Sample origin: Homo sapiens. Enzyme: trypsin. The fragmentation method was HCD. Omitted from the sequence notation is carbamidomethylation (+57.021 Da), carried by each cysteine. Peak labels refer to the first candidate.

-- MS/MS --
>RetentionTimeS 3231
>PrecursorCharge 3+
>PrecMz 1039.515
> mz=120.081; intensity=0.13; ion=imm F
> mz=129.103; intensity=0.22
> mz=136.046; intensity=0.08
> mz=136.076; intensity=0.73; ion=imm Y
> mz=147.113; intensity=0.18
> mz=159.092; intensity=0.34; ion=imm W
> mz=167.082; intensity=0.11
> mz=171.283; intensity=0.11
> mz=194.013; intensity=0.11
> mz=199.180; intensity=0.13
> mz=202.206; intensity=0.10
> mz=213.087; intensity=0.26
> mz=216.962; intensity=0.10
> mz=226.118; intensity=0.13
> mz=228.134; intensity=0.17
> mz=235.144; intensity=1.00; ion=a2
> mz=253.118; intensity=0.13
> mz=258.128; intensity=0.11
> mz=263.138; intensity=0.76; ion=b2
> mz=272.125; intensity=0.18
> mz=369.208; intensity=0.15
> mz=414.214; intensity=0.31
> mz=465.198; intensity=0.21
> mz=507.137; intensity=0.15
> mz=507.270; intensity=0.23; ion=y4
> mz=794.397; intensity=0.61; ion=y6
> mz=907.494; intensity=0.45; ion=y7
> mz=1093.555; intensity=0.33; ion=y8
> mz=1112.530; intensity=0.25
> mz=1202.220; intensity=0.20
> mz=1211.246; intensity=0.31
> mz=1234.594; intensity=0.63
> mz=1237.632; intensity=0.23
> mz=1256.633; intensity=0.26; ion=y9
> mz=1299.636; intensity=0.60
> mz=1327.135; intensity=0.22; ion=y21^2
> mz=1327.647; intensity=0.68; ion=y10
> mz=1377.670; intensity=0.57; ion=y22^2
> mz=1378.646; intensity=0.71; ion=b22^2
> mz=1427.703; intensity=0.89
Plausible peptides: {"YVVTSVSWWSHKVDNAYWLWTFQGR isolated at M+1": "85%"}
Bond coverage: 10 of 24; Taxon: Homo sapiens; Neutral mass: 3115.523 Da (M+1 peak)